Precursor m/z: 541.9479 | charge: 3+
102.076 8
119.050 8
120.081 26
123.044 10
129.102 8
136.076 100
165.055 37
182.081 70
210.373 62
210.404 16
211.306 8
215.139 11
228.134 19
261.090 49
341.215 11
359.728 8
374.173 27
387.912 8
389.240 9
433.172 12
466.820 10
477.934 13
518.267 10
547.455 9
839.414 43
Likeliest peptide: MEIINIAGYTEIEK
Confidence: highly likely, 90%
Explained intensity: 40% | Backbone bonds with an ion: 4 of 13 | From protein: Lon protease 1 (lon1, P37945) | Location: 484-497
Identified fragments:
389.240 y3
839.414 y7
261.090 b2
374.173 b3
129.102 y1-H2O
136.076 immonium Y

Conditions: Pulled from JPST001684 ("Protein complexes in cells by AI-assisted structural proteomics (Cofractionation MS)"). Sampled organism(s): Bacillus subtilis subsp. subtilis str. 168. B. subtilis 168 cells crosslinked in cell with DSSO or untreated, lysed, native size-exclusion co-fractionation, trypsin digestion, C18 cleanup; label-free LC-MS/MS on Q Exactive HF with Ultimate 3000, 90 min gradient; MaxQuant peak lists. Conditions of this sample: strain: 168. The protein sample was treated with trypsin for digestion.